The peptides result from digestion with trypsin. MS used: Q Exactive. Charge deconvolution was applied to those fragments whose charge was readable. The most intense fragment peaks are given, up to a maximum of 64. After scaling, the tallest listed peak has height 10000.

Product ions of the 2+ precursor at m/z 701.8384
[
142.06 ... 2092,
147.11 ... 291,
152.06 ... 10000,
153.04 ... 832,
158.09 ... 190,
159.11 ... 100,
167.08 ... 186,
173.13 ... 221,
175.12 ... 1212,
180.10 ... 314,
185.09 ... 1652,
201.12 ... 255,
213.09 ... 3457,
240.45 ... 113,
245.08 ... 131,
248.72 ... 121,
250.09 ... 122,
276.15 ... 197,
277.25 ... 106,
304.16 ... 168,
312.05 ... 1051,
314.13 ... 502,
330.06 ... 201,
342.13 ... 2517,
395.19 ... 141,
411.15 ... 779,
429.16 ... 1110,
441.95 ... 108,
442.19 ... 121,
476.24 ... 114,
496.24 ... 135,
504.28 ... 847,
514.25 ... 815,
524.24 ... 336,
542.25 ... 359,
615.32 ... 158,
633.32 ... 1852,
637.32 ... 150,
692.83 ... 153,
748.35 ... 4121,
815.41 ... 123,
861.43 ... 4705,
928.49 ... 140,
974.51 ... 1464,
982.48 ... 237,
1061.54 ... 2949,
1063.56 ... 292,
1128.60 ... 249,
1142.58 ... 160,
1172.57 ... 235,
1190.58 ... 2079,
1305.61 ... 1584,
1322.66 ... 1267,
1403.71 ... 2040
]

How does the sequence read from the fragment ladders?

Taking the precursor at m/z 701.8384 with its charge of 2+, we get a neutral mass of 1401.662 Da.

y-ion ladder, read starting at the C-terminus, from H2O plus a proton (19.018):
y1 175.12: +156.10 = R
y2 304.16: +129.04 = E
y4 504.28: +200.12 = possibly L/I + S, or T + V
y5 633.32: +129.04 = E
y6 748.35: +115.03 = D
y7 861.43: +113.08 = L/I
y8 974.51: +113.08 = L/I
y9 1061.54: +87.03 = S
y10 1190.58: +129.04 = E
y11 1305.61: +115.03 = D
Whole peptide (MH+) minus the last y ion: 97.06 = P

The b ladder begins at 1.007 (a proton) and is read from the N-terminus:
b2 213.09: +212.08 = possibly D + P
b3 342.13: +129.04 = E
b4 429.16: +87.03 = S
b5 542.25: +113.09 = L/I

Together the steps give PDESLLDE[200.12 Da]ER, with each open stretch written as its mass. I and L are not distinguished.

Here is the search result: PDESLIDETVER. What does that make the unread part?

200.12 = TV (calculated 200.116)
Calculated mass 1401.662 Da; observed 1401.662 Da.

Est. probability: 0.99
Fragment ions: 175.12 y1, 304.16 y2, 504.28 y4, 633.32 y5, 748.35 y6, 861.43 y7, 974.51 y8, 1061.54 y9, 1190.58 y10, 1305.61 y11, 213.09 b2, 342.13 b3, 429.16 b4, 542.25 b5, 158.09 y1-NH3, 615.32 y5-H2O, 1172.57 y10-H2O, 411.15 b4-H2O, 524.24 b5-H2O, 637.32 b6-H2O, 185.09 a2, 314.13 a3, 514.25 a5, 692.83 precursor-H2O++, 173.13 internal SL-CO, 201.12 internal SL, 245.08 internal DE